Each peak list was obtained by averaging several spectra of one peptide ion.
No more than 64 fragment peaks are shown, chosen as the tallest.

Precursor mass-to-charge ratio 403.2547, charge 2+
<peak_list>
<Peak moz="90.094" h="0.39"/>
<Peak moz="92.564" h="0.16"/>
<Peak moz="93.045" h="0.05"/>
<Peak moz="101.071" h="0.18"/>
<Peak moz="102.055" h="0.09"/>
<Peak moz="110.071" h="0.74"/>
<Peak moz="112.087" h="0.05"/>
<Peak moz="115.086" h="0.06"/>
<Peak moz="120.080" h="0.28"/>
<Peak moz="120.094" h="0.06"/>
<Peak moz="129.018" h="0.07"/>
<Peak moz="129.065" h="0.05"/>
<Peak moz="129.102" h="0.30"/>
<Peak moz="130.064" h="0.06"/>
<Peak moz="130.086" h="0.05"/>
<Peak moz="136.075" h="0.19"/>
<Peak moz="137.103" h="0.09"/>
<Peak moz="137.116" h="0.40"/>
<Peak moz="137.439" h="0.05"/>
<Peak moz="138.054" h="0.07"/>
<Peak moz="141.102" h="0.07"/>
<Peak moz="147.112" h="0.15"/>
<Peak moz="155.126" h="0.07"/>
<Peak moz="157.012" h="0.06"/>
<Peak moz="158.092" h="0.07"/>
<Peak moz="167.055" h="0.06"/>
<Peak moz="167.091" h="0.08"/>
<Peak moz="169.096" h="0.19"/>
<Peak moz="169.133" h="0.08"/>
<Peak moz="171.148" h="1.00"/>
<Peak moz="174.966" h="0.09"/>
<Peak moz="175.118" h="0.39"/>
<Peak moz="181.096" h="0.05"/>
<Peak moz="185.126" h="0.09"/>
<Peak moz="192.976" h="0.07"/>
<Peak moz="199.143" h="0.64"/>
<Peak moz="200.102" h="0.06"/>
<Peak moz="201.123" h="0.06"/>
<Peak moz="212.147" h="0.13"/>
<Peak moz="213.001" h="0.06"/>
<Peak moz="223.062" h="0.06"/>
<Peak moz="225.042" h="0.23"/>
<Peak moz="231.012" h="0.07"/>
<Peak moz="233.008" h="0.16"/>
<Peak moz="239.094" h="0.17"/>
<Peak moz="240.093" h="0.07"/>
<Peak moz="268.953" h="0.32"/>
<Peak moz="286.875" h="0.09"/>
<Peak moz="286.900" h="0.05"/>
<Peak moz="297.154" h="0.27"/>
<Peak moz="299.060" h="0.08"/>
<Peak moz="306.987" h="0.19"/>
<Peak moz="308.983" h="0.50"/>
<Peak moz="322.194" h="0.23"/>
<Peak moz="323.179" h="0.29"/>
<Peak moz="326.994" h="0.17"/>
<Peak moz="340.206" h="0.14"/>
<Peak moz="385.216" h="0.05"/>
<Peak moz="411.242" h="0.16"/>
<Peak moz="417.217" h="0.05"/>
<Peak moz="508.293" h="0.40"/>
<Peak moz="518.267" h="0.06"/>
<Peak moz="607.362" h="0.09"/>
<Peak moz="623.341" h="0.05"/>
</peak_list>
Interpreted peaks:
155.126 y1+
212.147 y2+
340.206 y3+
411.242 y4+
508.293 y5+
607.362 y6+
199.143 b2+
137.116 y1-H2O+
322.194 y3-H2O+
323.179 y3-NH3+
171.148 a2+
297.154 internal PAQ
101.071 immonium Q
Likeliest peptide: VVVPAQGK[Label:13C(6)15N(2)], probability 0.99
Modified residues: a heavy SILAC label on K8
Share of listed intensity explained: 37%
Organism: Escherichia coli
Order not shown by the fragments: none

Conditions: Biological source: Escherichia coli. The fragmentation method was HCD.